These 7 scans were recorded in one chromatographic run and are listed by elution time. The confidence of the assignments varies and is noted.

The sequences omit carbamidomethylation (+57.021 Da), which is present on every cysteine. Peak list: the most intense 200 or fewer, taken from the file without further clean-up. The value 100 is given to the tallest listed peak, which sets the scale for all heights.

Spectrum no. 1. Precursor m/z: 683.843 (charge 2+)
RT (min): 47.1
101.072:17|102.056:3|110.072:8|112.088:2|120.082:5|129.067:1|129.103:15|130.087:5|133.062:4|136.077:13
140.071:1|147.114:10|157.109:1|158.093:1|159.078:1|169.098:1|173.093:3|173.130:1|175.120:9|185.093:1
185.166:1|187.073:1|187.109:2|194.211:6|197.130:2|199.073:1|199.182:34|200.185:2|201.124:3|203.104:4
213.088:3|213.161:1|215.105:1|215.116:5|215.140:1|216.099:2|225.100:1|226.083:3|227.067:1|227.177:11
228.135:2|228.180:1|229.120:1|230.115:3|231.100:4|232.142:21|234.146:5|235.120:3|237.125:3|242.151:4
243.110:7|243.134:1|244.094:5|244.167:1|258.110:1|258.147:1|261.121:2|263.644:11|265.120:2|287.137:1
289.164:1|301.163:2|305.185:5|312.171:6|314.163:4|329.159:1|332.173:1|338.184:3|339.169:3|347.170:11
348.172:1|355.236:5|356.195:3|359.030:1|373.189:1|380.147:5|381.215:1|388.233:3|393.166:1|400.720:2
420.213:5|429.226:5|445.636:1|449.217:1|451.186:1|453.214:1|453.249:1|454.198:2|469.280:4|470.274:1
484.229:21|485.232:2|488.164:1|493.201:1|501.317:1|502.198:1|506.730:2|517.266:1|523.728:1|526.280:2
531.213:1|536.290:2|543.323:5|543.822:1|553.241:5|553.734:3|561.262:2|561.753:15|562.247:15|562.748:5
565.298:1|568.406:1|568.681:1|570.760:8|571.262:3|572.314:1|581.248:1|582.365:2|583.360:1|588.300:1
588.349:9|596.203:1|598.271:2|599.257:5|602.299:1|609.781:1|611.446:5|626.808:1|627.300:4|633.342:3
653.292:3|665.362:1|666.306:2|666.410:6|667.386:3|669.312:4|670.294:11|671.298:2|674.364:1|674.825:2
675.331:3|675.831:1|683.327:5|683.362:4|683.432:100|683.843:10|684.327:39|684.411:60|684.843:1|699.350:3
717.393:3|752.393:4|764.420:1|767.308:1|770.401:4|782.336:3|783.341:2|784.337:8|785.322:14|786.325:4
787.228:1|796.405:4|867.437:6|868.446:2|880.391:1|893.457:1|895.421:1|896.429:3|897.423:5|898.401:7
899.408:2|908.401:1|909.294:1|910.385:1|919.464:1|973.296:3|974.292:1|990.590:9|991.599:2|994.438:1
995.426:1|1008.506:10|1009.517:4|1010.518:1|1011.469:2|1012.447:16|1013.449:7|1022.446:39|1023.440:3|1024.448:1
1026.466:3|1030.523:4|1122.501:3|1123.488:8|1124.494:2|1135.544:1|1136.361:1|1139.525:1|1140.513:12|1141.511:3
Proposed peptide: LIQNLDAN[+0.9840]HDGR
Chance of being right: 99%
Calculated monoisotopic mass: 1365.6637 Da; Intensity explained: 36%
Identified fragments: 101.072 Imm-Q, 110.072 Imm-H, 112.088 Imm-R-NH3, 157.109 y1-H2O, 158.093 y1-NH3, 159.078 internal DA-CO, 175.120 y1, 187.073 internal DA, 199.182 a2, 200.185 a2 13C, 201.124 internal LD-CO, 215.116 y2-NH3, 227.177 b2, 228.135 internal NL, 228.180 b2 13C, 229.120 internal LD, 232.142 y2, 242.151 internal IQ, 243.110 internal QN, 329.159 y3-H2O, 347.170 y3, 348.172 y3 13C, 355.236 b3, 356.195 internal IQN, 393.166 y7^2, 469.280 b4, 484.229 y4, 485.232 y4 13C, 506.730 y9^2, 561.753 y10-H2O^2, 562.247 y10-NH3^2, 562.748 y10-NH3^2 13C, 570.760 y10^2, 571.262 y10^2 13C, 581.248 y5-H2O, 582.365 b5, 599.257 y5, 627.300 y11^2, 670.294 y6, 671.298 y6 13C, 675.331 parent-NH3^2, 675.831 parent-NH3^2 13C, 683.843 parent^2, 767.308 y7-H2O, 785.322 y7, 786.325 y7 13C, 880.391 y8-H2O, 898.401 y8, 899.408 y8 13C, 994.438 y9-H2O, 995.426 y9-NH3, 1012.447 y9, 1013.449 y9 13C, 1122.501 y10-H2O, 1123.488 y10-NH3, 1124.494 y10-NH3 13C, 1135.544 b10, 1140.513 y10, 1141.511 y10 13C

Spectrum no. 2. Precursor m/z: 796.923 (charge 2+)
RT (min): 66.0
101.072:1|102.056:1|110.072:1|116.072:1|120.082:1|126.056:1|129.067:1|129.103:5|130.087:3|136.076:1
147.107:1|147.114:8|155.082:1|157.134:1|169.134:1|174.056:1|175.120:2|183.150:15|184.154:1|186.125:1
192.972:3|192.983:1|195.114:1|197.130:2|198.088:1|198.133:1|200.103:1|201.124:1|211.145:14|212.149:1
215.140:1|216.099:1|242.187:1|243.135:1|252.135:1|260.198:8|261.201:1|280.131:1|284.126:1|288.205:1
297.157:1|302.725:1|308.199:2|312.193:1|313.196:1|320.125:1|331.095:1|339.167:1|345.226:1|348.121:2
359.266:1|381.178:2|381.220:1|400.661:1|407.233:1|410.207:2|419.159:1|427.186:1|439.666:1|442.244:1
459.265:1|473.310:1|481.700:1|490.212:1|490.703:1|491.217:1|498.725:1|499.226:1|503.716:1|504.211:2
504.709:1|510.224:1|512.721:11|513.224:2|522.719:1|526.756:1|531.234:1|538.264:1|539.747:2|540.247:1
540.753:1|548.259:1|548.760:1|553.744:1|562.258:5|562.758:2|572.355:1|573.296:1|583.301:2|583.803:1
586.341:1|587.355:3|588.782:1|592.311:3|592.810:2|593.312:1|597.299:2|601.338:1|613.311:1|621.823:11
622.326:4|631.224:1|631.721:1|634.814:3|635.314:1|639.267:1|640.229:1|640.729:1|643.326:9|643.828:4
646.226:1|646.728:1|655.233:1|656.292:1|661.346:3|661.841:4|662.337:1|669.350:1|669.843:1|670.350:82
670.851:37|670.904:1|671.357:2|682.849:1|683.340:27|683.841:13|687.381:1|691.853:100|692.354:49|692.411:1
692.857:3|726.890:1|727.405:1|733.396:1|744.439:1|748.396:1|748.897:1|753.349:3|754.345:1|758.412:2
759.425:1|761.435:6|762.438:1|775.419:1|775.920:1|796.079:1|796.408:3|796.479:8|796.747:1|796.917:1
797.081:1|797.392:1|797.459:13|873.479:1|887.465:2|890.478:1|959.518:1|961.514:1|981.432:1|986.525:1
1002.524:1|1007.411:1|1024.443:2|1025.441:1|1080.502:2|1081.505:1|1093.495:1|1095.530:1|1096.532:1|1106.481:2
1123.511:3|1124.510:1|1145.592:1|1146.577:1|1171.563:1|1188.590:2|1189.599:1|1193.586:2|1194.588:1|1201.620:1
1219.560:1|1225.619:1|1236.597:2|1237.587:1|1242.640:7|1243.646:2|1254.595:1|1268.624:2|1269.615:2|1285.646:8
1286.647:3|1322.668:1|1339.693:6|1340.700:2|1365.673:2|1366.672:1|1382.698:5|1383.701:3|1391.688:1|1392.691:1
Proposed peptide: PLPPGEEERN[+0.9840]NVLK
Chance of being right: 65%
Close rivals: PLPPGEEERNN[+0.9840]VLK [20%]
Positional isomers that this scan does not fully resolve.
Identified fragments, taking the likeliest candidate: 102.056 Imm-E, 129.103 y1-H2O, 130.087 y1-NH3, 147.114 y1, 155.082 internal PG, 183.150 a2, 184.154 a2 13C, 195.114 internal PP, 211.145 b2, 212.149 b2 13C, 242.187 y2-H2O, 252.135 internal PPG, 260.198 y2, 261.201 y2 13C, 284.126 internal PGE, 308.199 b3, 359.266 y3, 381.178 internal PPGE, 473.310 y4, 510.224 internal PPGEE, 634.814 y11-NH3^2, 635.314 y11-NH3^2 13C, 639.267 internal PPGEEE, 643.326 y11^2, 643.828 y11^2 13C, 682.849 y12-H2O^2, 683.340 y12-NH3^2, 683.841 y12-NH3^2 13C, 691.853 y12^2, 692.354 y12^2 13C, 692.857 y12^2 13C2, 744.439 y6, 748.396 y13^2, 748.897 y13^2 13C, 796.917 parent^2, 873.479 y7, 1002.524 y8, 1171.563 y10-NH3, 1188.590 y10, 1189.599 y10 13C, 1268.624 y11-NH3, 1285.646 y11, 1286.647 y11 13C, 1365.673 y12-NH3, 1366.672 y12-NH3 13C, 1382.698 y12, 1383.701 y12 13C

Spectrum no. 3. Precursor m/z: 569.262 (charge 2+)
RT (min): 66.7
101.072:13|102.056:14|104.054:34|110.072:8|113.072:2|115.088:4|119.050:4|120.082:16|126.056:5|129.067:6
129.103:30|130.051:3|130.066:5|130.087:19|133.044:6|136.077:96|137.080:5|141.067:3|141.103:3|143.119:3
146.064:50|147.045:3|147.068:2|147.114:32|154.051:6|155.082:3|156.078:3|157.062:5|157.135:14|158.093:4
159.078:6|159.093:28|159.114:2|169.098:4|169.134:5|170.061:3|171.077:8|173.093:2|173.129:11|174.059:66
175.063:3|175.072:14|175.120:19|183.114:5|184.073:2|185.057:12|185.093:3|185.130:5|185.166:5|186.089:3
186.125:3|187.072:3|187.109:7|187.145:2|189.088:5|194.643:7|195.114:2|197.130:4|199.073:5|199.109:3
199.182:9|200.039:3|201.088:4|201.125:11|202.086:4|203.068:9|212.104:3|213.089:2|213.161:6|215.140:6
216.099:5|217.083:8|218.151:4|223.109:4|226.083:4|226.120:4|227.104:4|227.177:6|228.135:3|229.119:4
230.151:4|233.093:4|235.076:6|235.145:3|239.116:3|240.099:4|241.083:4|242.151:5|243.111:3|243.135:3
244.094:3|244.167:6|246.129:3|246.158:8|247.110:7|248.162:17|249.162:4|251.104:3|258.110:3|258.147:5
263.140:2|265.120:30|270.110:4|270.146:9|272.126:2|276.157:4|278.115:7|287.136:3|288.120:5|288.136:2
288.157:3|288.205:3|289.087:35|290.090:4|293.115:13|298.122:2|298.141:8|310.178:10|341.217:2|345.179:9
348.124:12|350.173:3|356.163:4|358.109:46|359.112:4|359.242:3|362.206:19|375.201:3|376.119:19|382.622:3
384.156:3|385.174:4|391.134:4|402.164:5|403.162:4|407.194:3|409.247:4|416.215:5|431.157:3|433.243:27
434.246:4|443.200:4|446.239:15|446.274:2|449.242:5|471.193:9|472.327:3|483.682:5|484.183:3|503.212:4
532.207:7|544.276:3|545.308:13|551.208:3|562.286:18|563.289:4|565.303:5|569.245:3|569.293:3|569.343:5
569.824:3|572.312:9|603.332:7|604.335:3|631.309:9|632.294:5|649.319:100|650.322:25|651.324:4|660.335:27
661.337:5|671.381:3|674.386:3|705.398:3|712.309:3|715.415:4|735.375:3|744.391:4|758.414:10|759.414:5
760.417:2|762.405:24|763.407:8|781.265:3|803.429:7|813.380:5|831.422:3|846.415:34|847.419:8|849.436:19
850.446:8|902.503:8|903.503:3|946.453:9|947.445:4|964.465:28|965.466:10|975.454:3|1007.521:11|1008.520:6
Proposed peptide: [+43.0058]-MNSLSEANTK
Chance of being right: 90%
Calculated monoisotopic mass: 1136.5132 Da; Intensity explained: 28%
Identified fragments: 102.056 Imm-E, 104.054 Imm-M, 129.103 y1-H2O, 130.087 y1-NH3, 147.114 y1, 230.151 y2-H2O, 248.162 y2, 270.110 internal SEA-H2O, 270.146 internal SLS-H2O, 287.136 internal ANT, 288.120 internal SEA, 288.157 internal SLS, 345.179 y3-NH3, 362.206 y3, 402.164 internal SEAN, 416.215 y4-NH3, 433.243 y4, 434.246 y4 13C, 544.276 y5-H2O, 562.286 y5, 563.289 y5 13C, 631.309 y6-H2O, 632.294 y6-NH3, 649.319 y6, 650.322 y6 13C, 651.324 y6 13C2, 744.391 y7-H2O, 762.405 y7, 763.407 y7 13C, 831.422 y8-H2O, 849.436 y8, 850.446 y8 13C, 946.453 y9-NH3

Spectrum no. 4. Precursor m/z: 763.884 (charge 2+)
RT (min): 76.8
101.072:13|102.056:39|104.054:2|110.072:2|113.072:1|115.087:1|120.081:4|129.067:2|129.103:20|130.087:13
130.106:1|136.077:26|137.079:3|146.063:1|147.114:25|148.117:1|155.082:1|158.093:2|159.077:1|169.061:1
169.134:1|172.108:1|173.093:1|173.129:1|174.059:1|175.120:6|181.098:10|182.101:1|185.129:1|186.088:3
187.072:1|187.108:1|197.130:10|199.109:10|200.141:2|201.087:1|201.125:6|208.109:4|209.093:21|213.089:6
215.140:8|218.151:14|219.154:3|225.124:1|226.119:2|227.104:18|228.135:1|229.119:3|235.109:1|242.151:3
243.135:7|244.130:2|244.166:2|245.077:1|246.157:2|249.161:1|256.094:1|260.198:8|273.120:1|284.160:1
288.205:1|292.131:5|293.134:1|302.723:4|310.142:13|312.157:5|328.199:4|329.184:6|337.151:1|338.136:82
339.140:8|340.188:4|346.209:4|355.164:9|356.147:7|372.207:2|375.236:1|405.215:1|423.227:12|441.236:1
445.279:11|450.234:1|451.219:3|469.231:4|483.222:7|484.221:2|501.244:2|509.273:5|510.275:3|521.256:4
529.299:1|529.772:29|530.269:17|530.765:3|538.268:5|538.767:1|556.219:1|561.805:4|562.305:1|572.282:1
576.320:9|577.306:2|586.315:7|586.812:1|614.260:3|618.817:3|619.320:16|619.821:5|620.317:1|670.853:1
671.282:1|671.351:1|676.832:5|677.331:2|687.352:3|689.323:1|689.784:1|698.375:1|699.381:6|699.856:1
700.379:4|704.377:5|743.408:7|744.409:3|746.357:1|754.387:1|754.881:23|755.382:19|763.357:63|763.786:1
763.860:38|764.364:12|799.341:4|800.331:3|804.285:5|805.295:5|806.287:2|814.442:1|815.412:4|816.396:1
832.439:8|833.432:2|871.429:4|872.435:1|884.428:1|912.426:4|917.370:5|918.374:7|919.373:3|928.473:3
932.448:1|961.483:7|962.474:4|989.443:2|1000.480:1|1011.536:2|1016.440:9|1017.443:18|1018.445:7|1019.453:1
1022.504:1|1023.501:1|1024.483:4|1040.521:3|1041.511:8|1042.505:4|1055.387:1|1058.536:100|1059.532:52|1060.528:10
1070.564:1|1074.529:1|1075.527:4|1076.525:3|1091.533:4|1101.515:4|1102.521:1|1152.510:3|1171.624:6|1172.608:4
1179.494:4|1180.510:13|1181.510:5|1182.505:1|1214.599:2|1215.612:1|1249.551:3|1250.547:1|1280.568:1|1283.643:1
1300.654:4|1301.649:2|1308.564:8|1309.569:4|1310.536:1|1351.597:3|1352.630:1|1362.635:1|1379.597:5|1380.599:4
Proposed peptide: Q[+0.9840]PELPEQQMGQLK
Chance of being right: 99%
Calculated monoisotopic mass: 1525.7446 Da; Intensity explained: 54%
Identified fragments: 101.072 Imm-Q, 102.056 a1, 104.054 Imm-M, 129.103 y1-H2O, 130.087 y1-NH3, 130.106 y1-H2O 13C, 147.114 y1, 148.117 y1 13C, 158.093 internal GQ-CO, 186.088 internal GQ, 199.109 a2, 209.093 b2-H2O, 215.140 internal EL-CO, 225.124 internal EL-H2O, 227.104 b2, 242.151 internal QL, 243.135 internal EL, 260.198 y2, 337.151 internal PEQ-H2O, 338.136 b3-H2O, 339.140 b3-H2O 13C, 340.188 internal PEL, 355.164 internal PEQ, 356.147 b3, 441.236 a4, 445.279 y4, 451.219 b4-H2O, 469.231 b4, 483.222 internal PEQQ, 484.221 internal PEQQ 13C, 521.256 y9-NH3^2, 529.772 y9^2, 530.269 y9^2 13C, 576.320 y5, 577.306 y10-H2O^2, 586.315 y10^2, 586.812 y10^2 13C, 614.260 internal PEQQM, 671.282 internal PEQQMG, 687.352 y6-NH3, 704.377 y6, 754.881 parent-H2O^2, 755.382 parent-H2O^2 13C, 815.412 y7-NH3, 832.439 y7, 961.483 y8, 1040.521 y9-H2O, 1041.511 y9-NH3, 1042.505 y9-NH3 13C, 1058.536 y9, 1059.532 y9 13C, 1060.528 y9 13C2, 1171.624 y10, 1249.551 b11-H2O, 1250.547 b11-H2O 13C, 1283.643 y11-NH3, 1300.654 y11, 1301.649 y11 13C, 1362.635 b12-H2O

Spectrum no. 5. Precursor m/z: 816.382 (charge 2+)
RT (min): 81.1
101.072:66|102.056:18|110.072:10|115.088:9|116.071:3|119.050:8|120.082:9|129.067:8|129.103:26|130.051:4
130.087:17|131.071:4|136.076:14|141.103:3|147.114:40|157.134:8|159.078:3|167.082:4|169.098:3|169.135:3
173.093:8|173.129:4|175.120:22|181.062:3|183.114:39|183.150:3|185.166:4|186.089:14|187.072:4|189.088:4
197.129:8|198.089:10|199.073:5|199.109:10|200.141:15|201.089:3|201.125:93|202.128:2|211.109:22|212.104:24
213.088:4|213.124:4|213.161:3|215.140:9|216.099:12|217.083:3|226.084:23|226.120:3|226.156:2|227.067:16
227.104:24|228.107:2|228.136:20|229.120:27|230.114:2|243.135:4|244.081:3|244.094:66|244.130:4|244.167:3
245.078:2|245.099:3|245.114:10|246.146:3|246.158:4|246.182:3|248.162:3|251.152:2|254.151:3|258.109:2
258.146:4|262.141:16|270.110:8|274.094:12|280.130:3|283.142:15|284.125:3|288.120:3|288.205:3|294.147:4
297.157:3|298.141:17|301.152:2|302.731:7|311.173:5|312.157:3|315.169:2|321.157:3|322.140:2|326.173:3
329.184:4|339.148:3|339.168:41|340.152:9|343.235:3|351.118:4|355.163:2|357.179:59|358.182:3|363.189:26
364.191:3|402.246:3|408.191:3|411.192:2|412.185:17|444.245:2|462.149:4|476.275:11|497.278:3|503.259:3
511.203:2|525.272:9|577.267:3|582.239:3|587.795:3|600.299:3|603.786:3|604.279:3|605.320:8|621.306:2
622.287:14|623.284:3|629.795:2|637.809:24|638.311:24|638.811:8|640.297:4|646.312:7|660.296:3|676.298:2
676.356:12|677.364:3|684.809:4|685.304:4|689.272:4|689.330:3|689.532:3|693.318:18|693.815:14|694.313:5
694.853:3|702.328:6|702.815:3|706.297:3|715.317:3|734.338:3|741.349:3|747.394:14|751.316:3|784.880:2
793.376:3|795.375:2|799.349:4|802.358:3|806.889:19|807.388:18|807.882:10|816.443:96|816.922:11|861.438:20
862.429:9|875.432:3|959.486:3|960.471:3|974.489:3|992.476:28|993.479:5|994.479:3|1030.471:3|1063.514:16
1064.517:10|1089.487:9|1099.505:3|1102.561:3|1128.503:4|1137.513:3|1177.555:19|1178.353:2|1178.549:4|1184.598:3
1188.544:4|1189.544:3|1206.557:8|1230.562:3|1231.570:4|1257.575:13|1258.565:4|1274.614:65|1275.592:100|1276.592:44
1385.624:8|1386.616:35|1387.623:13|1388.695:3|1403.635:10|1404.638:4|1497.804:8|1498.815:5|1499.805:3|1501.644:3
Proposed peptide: QDLPNAMNAAEITDK picked at isotope +1
Chance of being right: 85%
Close rivals: QDLPN[+0.9840]AMNAAEITDK [5%]
Calculated monoisotopic mass: 1629.7668 Da; Intensity explained: 50%
Identified fragments, taking the likeliest candidate: 101.072 a1, 102.056 Imm-E, 129.103 y1-H2O, 130.087 y1-NH3, 147.114 y1, 173.093 internal AE-CO, 186.089 internal NA, 189.088 internal TD-CO, 197.129 internal IT-H2O, 199.073 internal TD-H2O, 201.089 internal AE, 201.125 internal DL-CO, 202.128 internal DL-CO 13C, 212.104 internal PN, 215.140 internal IT, 216.099 a2, 217.083 internal TD, 226.084 b2-H2O, 227.067 b2-NH3, 229.120 internal DL, 243.135 internal EI, 244.094 b2, 244.130 y2-H2O, 245.114 y2-NH3, 262.141 y2, 283.142 internal PNA, 326.173 internal DLP, 329.184 a3, 339.168 b3-H2O, 340.152 b3-NH3, 357.179 b3, 358.182 b3 13C, 363.189 y3, 364.191 y3 13C, 476.275 y4, 605.320 y5, 621.306 b6-H2O, 622.287 b6-NH3, 637.809 y12^2, 638.311 y12^2 13C, 638.811 y12^2 13C2, 676.356 y6, 677.364 y6 13C, 747.394 y7, 806.889 parent-H2O^2, 807.388 parent-H2O^2 13C, 861.438 y8, 992.476 y9, 993.479 y9 13C, 994.479 y9 13C2, 1063.514 y10, 1064.517 y10 13C, 1137.513 b11-H2O, 1177.555 y11, 1178.549 y11 13C, 1257.575 y12-NH3, 1274.614 y12

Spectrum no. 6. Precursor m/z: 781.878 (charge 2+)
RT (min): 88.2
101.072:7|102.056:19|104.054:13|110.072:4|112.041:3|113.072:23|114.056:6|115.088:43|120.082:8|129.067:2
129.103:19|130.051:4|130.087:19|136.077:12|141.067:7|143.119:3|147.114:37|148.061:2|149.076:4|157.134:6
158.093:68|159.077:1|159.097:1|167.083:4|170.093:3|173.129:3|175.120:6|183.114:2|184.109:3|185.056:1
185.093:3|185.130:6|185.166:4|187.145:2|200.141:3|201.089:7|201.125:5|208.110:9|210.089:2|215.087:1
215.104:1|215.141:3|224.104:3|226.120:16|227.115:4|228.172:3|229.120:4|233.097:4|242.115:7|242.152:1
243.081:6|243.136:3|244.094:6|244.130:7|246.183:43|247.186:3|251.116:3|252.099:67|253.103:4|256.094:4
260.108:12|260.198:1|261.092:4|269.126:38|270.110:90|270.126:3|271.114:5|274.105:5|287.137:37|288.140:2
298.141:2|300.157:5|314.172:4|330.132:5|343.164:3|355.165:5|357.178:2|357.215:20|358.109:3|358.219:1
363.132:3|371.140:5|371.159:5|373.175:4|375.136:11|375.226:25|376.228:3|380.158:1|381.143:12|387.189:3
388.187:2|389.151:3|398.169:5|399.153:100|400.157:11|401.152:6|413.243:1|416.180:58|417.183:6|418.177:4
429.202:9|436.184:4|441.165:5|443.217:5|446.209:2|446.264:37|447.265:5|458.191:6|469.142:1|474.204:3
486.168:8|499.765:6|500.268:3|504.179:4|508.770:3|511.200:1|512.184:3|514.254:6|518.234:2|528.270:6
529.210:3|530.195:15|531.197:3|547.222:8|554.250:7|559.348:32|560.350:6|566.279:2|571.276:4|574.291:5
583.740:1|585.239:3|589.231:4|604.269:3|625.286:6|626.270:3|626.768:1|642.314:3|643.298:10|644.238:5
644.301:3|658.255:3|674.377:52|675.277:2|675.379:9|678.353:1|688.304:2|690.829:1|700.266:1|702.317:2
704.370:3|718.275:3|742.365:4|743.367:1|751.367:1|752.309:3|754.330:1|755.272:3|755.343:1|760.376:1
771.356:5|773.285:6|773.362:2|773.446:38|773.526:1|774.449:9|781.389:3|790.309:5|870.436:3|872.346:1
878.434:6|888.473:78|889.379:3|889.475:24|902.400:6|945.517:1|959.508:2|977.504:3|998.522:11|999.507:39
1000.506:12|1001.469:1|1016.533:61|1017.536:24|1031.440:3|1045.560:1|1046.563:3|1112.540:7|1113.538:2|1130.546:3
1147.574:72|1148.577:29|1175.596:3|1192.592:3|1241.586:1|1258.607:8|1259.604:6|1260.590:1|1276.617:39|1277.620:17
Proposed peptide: [+43.0058]-SREMQDVDLAEVK
Chance of being right: 90%
Calculated monoisotopic mass: 1561.7406 Da; Intensity explained: 49%
Identified fragments: 101.072 Imm-Q, 102.056 Imm-E, 104.054 Imm-M, 129.103 y1-H2O, 130.087 y1-NH3, 147.114 y1, 157.134 internal LA-CO, 185.130 internal LA, 201.089 internal AE, 201.125 internal DL-CO, 215.104 internal DV, 228.172 y2-H2O, 229.120 internal DL, 233.097 internal EM-CO, 243.081 internal EM-H2O, 244.094 internal QD, 246.183 y2, 247.186 y2 13C, 260.108 internal MQ, 261.092 internal EM, 300.157 internal DLA, 314.172 internal LAE, 330.132 internal DVD, 343.164 internal QDV, 357.215 y3-H2O, 358.219 y3-H2O 13C, 371.140 internal EMQ-H2O, 375.136 internal MQD, 375.226 y3, 376.228 y3 13C, 389.151 internal EMQ, 413.243 internal LAEV, 429.202 internal DLAE, 443.217 internal DVDL, 446.264 y4, 447.265 y4 13C, 458.191 internal QDVD, 474.204 internal MQDV, 499.765 y9-H2O^2, 500.268 y9-H2O^2 13C, 504.179 internal EMQD, 508.770 y9^2, 559.348 y5, 560.350 y5 13C, 574.291 y10^2, 674.377 y6, 675.379 y6 13C, 773.362 parent-NH3^2, 773.446 y7, 774.449 y7 13C, 888.473 y8, 889.475 y8 13C, 998.522 y9-H2O, 999.507 y9-NH3, 1000.506 y9-NH3 13C, 1016.533 y9, 1017.536 y9 13C, 1130.546 y10-NH3, 1147.574 y10, 1148.577 y10 13C, 1258.607 y11-H2O, 1259.604 y11-H2O 13C, 1276.617 y11, 1277.620 y11 13C

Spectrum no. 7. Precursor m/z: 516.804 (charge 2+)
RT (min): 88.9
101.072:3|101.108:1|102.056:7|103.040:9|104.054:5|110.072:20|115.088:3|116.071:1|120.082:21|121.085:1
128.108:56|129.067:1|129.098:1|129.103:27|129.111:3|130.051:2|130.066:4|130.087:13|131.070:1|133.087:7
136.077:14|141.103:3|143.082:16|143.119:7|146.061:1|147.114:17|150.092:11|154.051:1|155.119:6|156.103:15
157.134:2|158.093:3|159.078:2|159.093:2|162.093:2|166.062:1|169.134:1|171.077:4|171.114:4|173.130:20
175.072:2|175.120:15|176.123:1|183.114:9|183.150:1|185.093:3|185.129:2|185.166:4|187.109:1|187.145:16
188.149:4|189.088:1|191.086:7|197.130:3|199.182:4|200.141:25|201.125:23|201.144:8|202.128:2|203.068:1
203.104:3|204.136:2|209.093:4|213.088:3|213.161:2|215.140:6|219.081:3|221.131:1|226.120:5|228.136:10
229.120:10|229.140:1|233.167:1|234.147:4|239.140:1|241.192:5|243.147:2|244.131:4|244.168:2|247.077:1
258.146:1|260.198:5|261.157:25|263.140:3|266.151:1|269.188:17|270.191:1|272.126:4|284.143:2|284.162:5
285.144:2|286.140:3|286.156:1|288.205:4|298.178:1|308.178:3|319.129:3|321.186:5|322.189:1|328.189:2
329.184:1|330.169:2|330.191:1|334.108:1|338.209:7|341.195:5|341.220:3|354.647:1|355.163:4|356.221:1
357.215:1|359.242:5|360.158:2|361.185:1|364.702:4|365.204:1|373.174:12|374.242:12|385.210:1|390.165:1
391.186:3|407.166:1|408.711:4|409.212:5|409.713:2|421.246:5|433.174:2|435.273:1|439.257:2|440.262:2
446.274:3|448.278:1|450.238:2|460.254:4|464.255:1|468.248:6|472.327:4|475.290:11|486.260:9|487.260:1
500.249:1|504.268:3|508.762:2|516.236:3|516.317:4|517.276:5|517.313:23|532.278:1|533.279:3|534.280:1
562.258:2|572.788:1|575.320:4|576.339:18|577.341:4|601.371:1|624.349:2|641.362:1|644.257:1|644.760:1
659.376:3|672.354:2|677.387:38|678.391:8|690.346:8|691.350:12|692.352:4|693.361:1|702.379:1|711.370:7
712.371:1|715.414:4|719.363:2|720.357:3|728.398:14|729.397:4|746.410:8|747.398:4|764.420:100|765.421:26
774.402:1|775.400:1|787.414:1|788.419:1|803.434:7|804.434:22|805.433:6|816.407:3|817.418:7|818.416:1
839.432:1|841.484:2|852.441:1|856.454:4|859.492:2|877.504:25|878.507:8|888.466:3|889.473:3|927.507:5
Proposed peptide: [+42.0106]-IISTTTLNK
Chance of being right: 99%
Calculated monoisotopic mass: 1031.5863 Da; Intensity explained: 39%
Identified fragments: 101.108 Imm-K, 128.108 a1, 129.103 y1-H2O, 130.087 y1-NH3, 147.114 y1, 156.103 b1, 241.192 a2, 243.147 y2-H2O, 244.131 y2-NH3, 261.157 y2, 269.188 b2, 270.191 b2 13C, 329.184 internal TLN, 330.191 y6-H2O^2, 338.209 b3-H2O, 356.221 b3, 357.215 y3-NH3, 374.242 y3, 391.186 internal STTT, 439.257 y8^2, 475.290 y4, 576.339 y5, 577.341 y5 13C, 659.376 y6-H2O, 677.387 y6, 678.391 y6 13C, 746.410 y7-H2O, 747.398 y7-NH3, 764.420 y7, 765.421 y7 13C, 859.492 y8-H2O, 877.504 y8, 878.507 y8 13C

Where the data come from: organism=Homo sapiens. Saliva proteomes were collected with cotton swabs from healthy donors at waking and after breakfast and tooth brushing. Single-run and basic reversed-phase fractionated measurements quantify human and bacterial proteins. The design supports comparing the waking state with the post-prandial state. Experimental condition: material: saliva; clinical group: healthy; fraction: 1. Digested with trypsin. Spectra were acquired by HCD fragmentation.